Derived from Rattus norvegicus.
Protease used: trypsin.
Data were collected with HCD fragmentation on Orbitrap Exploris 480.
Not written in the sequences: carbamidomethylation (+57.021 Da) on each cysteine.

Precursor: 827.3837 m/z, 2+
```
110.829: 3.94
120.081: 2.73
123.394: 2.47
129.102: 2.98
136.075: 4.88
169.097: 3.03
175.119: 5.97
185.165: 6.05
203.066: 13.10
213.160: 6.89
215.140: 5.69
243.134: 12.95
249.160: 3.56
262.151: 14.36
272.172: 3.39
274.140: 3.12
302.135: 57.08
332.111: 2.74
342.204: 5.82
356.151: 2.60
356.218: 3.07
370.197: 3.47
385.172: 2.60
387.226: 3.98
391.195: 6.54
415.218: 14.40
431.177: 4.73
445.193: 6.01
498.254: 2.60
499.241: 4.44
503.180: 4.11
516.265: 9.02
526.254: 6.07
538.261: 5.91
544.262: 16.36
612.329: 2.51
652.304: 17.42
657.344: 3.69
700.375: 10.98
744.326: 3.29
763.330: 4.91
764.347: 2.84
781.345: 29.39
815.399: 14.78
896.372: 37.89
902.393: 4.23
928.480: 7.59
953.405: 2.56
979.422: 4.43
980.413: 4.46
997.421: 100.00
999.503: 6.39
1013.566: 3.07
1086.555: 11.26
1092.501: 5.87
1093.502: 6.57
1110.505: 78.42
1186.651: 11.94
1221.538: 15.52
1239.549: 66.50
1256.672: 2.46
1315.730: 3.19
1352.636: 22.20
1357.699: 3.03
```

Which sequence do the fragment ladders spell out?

For precursor m/z 827.3837 and charge 2+: neutral mass 1652.753 Da.

y series (read from the C-terminus; start 19.018, water plus a proton):
y1 175.119: +156.101 = R
y2 262.151: +87.032 = S
y3 391.195: +129.044 = E
y4 538.261: +147.066 = F
y5 652.304: +114.043 = N
y6 781.345: +129.041 = E
y7 896.372: +115.027 = D
y8 997.421: +101.049 = T
y9 1110.505: +113.084 = L/I
y10 1239.549: +129.044 = E
y11 1352.636: +113.087 = L/I
What remains between the final y ion and the whole peptide (MH+)? 301.12 = possibly D + W

For the b series, read from the N-terminus and start from a proton (1.007):
b2 203.066: +202.059 = possibly A + M, or D + S
b3 302.135: +99.069 = V
b4 415.218: +113.083 = L/I
b5 544.262: +129.044 = E
b6 657.344: +113.082 = L/I

From these steps alone: <202.059>VLELTDENFESR. L is written for L/I.

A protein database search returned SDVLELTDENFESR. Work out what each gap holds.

SD weighs 202.059, for the gap of 202.059.
The whole peptide comes to 1652.753 Da, against 1652.753 measured.

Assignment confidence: 99%
Peak annotations:
imm(F)	120.081
y1	175.119
internal-VL-28	185.165
b2	203.066
internal-VL	213.160
internal-LT	215.140
internal-LE	243.134
y2	262.151
a3	274.140
b3	302.135
internal-VLE	342.204
internal-LEL	356.218
a4	387.226
y3	391.195
b4	415.218
a5	516.265
b5-18	526.254
y4	538.261
b5	544.262
y5	652.304
b6	657.344
y6-18	763.330
y6	781.345
y7	896.372
y8	997.421
y9-18	1092.501
y9-18 M+1	1093.502
y9	1110.505
y10-18	1221.538
y10	1239.549
y11	1352.636